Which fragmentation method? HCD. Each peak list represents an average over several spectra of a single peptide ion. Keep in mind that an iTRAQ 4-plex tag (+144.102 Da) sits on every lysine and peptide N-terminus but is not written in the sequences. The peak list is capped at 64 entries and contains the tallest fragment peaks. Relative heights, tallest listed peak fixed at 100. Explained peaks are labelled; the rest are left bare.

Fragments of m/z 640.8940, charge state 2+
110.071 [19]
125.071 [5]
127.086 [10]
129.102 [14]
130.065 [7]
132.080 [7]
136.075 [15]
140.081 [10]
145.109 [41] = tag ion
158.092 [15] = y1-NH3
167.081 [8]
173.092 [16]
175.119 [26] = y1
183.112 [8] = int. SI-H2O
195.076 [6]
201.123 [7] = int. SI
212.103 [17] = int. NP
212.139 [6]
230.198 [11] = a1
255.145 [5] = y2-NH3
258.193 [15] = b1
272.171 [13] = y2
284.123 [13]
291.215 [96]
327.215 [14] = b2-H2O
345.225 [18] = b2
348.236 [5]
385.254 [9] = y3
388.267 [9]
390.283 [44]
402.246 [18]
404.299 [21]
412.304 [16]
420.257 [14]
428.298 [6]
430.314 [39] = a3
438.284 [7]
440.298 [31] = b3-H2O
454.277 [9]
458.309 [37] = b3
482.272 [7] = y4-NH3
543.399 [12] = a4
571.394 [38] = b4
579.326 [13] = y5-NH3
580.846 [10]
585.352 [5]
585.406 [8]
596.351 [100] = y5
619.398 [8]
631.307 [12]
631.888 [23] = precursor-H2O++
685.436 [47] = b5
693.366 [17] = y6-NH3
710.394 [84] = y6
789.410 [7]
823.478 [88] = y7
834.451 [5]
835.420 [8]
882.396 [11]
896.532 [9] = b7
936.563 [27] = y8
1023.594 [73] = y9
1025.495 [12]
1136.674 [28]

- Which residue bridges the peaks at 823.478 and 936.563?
  Here the gap is 113.085, a match for leucine or isoleucine (L/I) with its residue mass of 113.084.

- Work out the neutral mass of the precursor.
  The m/z less the proton mass (1.00728), all multiplied by 2, is 1279.773 Da.

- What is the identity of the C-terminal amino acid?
  Arginine, written R.

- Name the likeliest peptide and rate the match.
  1. LSIINPNLPR 99%

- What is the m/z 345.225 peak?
  The peak at m/z 345.225 belongs to b2, i.e. the first 2 residues (LS), charge 1+.